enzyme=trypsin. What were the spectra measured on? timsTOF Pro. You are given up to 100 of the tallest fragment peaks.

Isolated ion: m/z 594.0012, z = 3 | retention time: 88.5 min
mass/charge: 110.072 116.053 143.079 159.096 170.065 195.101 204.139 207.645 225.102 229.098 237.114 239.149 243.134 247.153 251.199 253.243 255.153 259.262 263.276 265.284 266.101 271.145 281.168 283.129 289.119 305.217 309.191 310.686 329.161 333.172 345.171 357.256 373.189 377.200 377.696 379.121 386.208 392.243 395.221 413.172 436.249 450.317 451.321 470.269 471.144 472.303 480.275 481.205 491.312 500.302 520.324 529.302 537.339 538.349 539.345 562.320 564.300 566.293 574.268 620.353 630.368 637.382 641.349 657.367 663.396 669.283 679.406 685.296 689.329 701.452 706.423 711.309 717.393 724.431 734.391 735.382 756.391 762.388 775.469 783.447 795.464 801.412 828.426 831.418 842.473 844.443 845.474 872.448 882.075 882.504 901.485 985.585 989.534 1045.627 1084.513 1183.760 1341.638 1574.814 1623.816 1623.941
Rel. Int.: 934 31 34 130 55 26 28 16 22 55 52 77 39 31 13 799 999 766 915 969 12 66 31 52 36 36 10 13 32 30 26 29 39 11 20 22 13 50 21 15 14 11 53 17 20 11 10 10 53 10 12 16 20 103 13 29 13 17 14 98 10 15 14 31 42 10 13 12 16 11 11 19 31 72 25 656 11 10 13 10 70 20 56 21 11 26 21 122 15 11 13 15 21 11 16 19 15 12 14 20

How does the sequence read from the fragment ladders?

For the precursor at m/z 594.0012 in charge state 3+, the neutral mass is 1778.982 Da.

y ladder (C-terminus first), start = water + proton (19.018):
y1 451.321: +432.303 = K(+304.21)
y2 538.349: +87.028 = S
y3 724.431: +186.082 = W
y4 795.464: +71.033 = A
y? 1045.627: +250.163 = residues left unassigned
From the final y ion to the whole peptide (MH+): 734.36 = residues left unassigned

b series, reading in from the N-terminus, initial value a proton (1.007):
b1 392.243: +391.236 = S with the terminal +304.21
b2 491.312: +99.069 = V
b3 620.353: +129.041 = E
b4 735.382: +115.029 = D
b5 872.448: +137.066 = H

Given the precursor mass, the b ion at 872.448 and the y ion at 795.464 break bonds that are 113.08 apart: L/I

Peptide match [TMTpro]-SVEDHLAWSK[TMTpro]; calc. mass 1778.981 Da. Telling L from I takes more than these masses.

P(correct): 0.99
Fragment annotation:
| m/z | ion |
|---|---|
| 451.321 | y1 +K[TMTpro] |
| 538.349 | y2 +S |
| 724.431 | y3 +W |
| 795.464 | y4 +A |
| 1045.627 | y6 +HL |
| 392.243 | b1 +[TMTpro]-S |
| 491.312 | b2 +V |
| 620.353 | b3 +E |
| 735.382 | b4 +D |
| 872.448 | b5 +H |
| 706.423 | y3-H2O |
| 844.443 | a5 |
| 481.205 | internal VEDH |
| 110.072 | imm H |